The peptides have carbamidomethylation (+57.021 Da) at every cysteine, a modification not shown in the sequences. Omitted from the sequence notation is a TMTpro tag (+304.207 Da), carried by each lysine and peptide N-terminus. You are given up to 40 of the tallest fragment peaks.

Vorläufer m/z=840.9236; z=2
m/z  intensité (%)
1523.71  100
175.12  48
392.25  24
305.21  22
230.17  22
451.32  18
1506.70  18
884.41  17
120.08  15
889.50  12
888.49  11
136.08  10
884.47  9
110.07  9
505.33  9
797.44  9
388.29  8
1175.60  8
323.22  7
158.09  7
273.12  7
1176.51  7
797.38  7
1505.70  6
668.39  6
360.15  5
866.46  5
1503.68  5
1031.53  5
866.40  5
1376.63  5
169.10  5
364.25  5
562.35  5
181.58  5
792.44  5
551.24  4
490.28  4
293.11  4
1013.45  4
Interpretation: SLYESFVSSSDR
Est. probability: 99%
Mods: only the fixed ones
Chemical formula: C67[13C]7H114N16[15N]2O26
Theoretical neutral mass: 1679.8327 Da
Precursor error: -0.0 ppm
Matched intensity: 48%
Bond coverage: 8 of 11
Protein match: Negative elongation factor E (Nelfe, P19426)
Location: 131-142
Protein's organism: Mus musculus
Stretches of unproven order: S8-D11
Assigned peaks:
  120.08 immonium F
  136.08 immonium Y
  158.09 y1-NH3
  175.12 y1
  273.12 y2-NH3
  293.11 int(YE)
  305.21 tag ion
  360.15 y3-NH3
  364.25 a1
  392.25 b1
  505.33 b2
  551.24 y5
  668.39 b3
  797.38 y7
  797.44 b4
  866.40 y8-H2O
  866.46 b5-H2O
  884.41 y8
  884.47 b5
  1013.45 y9
  1031.53 b6
  1176.51 y10
Probably co-isolated: SLGTEPSLTPAFR [z=2] - y4 490.28, b3 562.35, b5 792.44, y8 888.49, b6 889.50, y11 1175.60

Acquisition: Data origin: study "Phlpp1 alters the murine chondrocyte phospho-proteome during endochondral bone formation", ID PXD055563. organism=Mus musculus. Conditions of this sample: material: chondrocytes; extract: total protein (unenriched); fraction: 05. Cleavage enzyme: trypsin. The spectra were recorded on Orbitrap Fusion Lumos.